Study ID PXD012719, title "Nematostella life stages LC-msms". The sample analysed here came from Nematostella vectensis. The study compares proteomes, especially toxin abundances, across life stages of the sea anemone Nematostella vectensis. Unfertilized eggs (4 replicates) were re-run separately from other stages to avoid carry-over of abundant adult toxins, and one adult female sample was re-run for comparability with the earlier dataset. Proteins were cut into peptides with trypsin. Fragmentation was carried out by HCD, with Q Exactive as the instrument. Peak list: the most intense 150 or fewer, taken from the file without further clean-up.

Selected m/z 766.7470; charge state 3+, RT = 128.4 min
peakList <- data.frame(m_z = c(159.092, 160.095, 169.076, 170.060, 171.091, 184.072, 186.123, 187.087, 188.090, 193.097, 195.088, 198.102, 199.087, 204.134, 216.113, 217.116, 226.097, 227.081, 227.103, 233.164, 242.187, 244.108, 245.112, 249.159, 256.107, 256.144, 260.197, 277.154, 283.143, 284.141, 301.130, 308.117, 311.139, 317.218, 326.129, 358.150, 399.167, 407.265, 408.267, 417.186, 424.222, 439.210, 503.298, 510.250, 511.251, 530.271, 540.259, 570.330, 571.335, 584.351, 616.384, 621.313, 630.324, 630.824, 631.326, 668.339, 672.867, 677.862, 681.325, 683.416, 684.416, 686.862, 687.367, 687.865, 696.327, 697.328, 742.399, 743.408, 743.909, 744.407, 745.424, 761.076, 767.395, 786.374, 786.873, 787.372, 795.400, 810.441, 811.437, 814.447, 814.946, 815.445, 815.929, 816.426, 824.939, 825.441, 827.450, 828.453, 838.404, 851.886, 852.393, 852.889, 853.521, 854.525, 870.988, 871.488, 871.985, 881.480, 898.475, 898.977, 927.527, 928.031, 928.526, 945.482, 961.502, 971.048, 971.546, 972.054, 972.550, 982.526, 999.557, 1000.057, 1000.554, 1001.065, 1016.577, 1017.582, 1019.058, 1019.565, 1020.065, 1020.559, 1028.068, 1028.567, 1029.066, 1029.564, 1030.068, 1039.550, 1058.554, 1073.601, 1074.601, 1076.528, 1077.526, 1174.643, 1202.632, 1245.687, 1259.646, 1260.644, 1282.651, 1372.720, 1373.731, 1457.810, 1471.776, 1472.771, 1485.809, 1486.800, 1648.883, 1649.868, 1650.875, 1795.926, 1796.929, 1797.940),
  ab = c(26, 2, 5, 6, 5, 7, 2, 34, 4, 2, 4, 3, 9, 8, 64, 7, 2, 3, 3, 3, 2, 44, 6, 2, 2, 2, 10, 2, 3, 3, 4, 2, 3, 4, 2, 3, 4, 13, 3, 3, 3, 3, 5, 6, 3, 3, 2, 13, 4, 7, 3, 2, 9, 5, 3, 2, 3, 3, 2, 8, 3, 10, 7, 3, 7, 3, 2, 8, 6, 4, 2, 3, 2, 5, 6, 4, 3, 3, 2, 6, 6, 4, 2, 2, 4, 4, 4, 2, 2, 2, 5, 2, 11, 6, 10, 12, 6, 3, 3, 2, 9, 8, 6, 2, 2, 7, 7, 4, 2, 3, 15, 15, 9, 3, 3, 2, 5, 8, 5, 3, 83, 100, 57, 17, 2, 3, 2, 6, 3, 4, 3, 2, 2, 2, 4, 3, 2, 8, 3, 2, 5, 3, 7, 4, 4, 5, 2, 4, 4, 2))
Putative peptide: GWGGSLLRPEATGYGLLYFIK (99%)
Chemical formula: C110H164N26O28
Calculated monoisotopic mass: 2297.2208 Da
Precursor error: -0.7 ppm
Share of listed intensity explained: 66%
Cleavages seen: 16 of 20
From protein: Glutamate dehydrogenase (NEMVEDRAFT_v1g169502, A7SE06)
Taxon: Nematostella vectensis
Peak annotations: 260.197 (y_2 +IK); 407.265 (y_3 +F); 204.134 (y_3(2+)); 570.330 (y_4 +Y); 683.416 (y_5 +L); 853.521 (y_7 +GL); 1016.577 (y_8 +Y); 1073.601 (y_9 +G); 1174.643 (y_10 +T); 1245.687 (y_11 +A); 1471.776 (y_13 +PE); 814.447 (y_14(2+) +R); 870.988 (y_15(2+) +L); 927.527 (y_16(2+) +L); 971.048 (y_17(2+) +S); 999.557 (y_18(2+) +G); 1028.068 (y_19(2+) +G); 244.108 (b_2 +GW); 301.130 (b_3 +G); 358.150 (b_4 +G); 827.450 (b_8); 1282.651 (b_13); 242.187 (y_2-H2O); 277.154 (y_4-NH3(2+)); 1019.058 (y_19-H2O(2+)); 1019.565 (y_19-NH3(2+)); 226.097 (b_2-H2O); 540.259 (b_6-H2O); 216.113 (a_2); 761.076 (prec-NH3(3+)); 227.103 (internal-PE); 283.143 (internal-YF-CO); 311.139 (internal-YF); 424.222 (internal-LYF); 159.092 (immonium W); 160.095 (immonium W 13C); 217.116 (a_2 13C); 245.112 (b_2 13C); 408.267 (y_3 13C); 571.335 (y_4 13C); 684.416 (y_5 13C); 814.946 (y_14(2+) 13C); 815.445 (y_14(2+) 13C2); 828.453 (b_8 13C); 854.525 (y_7 13C); 871.488 (y_15(2+) 13C); 871.985 (y_15(2+) 13C2); 928.031 (y_16(2+) 13C); 928.526 (y_16(2+) 13C2); 971.546 (y_17(2+) 13C); 972.054 (y_17(2+) 13C2); 972.550 (y_17(2+) 13C3); 1000.057 (y_18(2+) 13C); 1000.554 (y_18(2+) 13C2); 1017.582 (y_8 13C); 1020.065 (y_19-NH3(2+) 13C); 1020.559 (y_19-NH3(2+) 13C2); 1028.567 (y_19(2+) 13C); 1029.066 (y_19(2+) 13C2); 1029.564 (y_19(2+) 13C3); 1074.601 (y_9 13C); 1472.771 (y_13 13C)